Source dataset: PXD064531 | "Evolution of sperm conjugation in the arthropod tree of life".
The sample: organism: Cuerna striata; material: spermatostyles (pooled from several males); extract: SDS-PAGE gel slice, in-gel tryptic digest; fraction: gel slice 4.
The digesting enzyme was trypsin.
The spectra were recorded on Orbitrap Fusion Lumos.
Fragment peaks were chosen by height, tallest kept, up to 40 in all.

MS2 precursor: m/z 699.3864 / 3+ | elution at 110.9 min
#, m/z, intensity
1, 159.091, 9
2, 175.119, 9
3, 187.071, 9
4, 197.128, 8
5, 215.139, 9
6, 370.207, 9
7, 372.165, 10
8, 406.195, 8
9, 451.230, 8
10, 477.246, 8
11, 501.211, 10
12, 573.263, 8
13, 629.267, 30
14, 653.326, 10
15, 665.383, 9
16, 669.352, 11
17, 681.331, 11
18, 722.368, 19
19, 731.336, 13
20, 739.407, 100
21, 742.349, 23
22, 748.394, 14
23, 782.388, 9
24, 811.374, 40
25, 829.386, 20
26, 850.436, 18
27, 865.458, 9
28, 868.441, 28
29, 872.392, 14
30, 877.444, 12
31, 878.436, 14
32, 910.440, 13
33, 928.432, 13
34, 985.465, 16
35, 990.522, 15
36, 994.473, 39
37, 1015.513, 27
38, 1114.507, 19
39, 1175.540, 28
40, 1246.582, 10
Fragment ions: 477.25: y5, 748.39: y8 +TAV, 877.44: y9 +E, 990.52: y10 +L, 669.35: b6
Sequence: VLDNNIPVIQLETAVGAAMK 0.90
Elemental formula: C92H158N24O29S | Mass error: +1.3 ppm | Explained intensity: 9% | Measured neutral mass: 2095.137 Da